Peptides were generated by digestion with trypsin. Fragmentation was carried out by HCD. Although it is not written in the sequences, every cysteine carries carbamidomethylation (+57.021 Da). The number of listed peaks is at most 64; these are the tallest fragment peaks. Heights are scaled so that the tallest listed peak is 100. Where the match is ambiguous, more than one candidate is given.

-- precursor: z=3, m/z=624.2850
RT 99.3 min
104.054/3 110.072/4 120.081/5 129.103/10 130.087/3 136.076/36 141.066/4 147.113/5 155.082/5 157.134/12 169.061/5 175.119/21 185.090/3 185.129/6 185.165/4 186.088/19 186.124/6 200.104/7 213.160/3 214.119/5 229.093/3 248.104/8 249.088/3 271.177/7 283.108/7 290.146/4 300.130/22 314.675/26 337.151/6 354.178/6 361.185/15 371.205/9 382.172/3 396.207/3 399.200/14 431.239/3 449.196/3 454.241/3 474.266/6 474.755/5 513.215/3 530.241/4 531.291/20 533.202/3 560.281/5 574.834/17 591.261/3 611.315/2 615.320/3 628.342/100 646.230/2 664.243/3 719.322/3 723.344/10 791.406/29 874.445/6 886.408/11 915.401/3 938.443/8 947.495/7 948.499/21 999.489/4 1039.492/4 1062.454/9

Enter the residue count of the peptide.
It contains 18 residues.

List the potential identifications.
ANNVMSGGTTM(+15.99)YPGIADR
P(correct): 0.99

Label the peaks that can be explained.
104.05 immonium M | 136.08 immonium Y | 155.08 internal PG | 157.13 internal IA-CO | 169.06 b2-NH3 | 175.12 y1 | 185.13 internal IA | 186.09 b2 | 186.12 internal NV-CO | 214.12 internal NV | 229.09 internal NN | 290.15 y2 | 300.13 b3 | 314.68 y6++ | 361.19 y3 | 371.21 a4 | 382.17 b4-NH3 | 396.21 y7++ | 399.20 b4 | 474.27 y4 | 513.22 b5-NH3 | 530.24 b5 | 531.29 y5 | 611.32 y6-NH3 | 628.34 y6 | 791.41 y7 | 874.45 y8-CH4SO | 915.40 b10-H2O | 938.44 y8 | 1039.49 y9

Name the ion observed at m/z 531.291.
What appears at m/z 531.291 is y5, namely the last 5 residues (GIADR), charge 1+.